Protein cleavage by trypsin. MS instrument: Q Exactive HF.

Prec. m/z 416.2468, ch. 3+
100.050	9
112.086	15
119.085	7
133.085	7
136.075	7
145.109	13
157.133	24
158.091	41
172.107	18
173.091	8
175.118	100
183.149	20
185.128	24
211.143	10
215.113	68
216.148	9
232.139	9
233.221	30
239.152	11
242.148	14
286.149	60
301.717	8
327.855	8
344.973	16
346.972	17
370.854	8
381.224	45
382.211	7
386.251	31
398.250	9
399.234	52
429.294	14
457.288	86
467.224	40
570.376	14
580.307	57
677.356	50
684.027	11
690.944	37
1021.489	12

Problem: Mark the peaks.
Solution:
m/z 175.118: y1+ +R
m/z 467.224: y3+ +YE
m/z 580.307: y4+ +L
m/z 677.356: y5+ +P
m/z 216.148: b1+ +(+144.10)-A
m/z 386.251: b3+ +LG
m/z 457.288: b4+ +A
m/z 570.376: b5+ +L
m/z 158.091: y1-NH3+
m/z 286.149: y2-H2O+
m/z 429.294: a4+
m/z 157.133: internal-AL-CO
m/z 183.149: internal-LP-CO
m/z 185.128: internal-AL
m/z 211.143: internal-LP
m/z 242.148: internal-LGA
m/z 112.086: immonium R-NH3
m/z 136.075: immonium Y
m/z 145.109: tag ion

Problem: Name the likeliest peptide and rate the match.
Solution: {"(+144.10)-ALGALPLYER": 0.99}